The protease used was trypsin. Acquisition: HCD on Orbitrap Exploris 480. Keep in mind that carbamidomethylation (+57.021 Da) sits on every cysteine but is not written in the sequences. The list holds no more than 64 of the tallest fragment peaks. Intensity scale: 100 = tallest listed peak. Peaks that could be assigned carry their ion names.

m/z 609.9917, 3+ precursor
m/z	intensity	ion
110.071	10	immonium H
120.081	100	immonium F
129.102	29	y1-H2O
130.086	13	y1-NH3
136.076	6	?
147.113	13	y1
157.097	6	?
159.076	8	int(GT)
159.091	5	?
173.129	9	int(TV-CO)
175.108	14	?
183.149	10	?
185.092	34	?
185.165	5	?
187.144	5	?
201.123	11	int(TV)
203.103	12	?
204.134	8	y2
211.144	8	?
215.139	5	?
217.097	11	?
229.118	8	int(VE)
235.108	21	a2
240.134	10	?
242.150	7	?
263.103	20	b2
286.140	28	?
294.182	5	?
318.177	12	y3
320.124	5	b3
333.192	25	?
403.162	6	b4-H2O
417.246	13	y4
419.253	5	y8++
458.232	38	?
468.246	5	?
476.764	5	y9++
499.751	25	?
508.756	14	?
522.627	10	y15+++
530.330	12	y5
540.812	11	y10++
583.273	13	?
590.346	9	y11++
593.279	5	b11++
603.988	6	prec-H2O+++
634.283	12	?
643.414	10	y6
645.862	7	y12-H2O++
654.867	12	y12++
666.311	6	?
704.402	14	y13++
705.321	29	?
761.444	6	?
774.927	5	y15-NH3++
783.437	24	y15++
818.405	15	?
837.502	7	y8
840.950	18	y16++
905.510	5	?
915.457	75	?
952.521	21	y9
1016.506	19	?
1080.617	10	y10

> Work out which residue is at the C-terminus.
That is lysine (K).

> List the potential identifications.
* FDGTVEVKDGHLIVNGK: firm, 99%